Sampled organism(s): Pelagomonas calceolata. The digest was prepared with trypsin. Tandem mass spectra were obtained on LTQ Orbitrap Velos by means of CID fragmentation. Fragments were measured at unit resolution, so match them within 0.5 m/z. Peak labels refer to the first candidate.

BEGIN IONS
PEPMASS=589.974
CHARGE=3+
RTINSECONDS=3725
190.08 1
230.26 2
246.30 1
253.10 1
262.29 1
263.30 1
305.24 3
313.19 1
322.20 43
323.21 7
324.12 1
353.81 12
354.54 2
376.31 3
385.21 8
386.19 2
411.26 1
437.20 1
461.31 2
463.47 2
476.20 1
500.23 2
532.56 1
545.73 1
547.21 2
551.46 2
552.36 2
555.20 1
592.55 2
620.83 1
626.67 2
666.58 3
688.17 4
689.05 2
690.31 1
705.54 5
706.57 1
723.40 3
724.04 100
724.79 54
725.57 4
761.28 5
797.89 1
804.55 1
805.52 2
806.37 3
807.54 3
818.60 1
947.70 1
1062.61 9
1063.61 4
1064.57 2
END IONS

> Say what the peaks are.
322.20: y2 +FR
353.81: y5(2+) +LRD
705.54: b4
1062.61: b7 +LED
666.58: b9(2+) +LR
724.04: b10(2+) +D
305.24: y2-NH3
706.57: b4 13C

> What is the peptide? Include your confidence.
[TMT6plex]-C[Carbamidomethyl]AMILEDLRDFR [very strong]

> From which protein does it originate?
Aminoglycoside phosphotransferase domain-containing protein (PECAL_1P31300, A0A8J2SAQ7), residues 208 to 219.

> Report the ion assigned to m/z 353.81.
m/z 353.81 is y5(2+): the last 5 residues (LRDFR), charge 2+.

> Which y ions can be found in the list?
y2 and y5.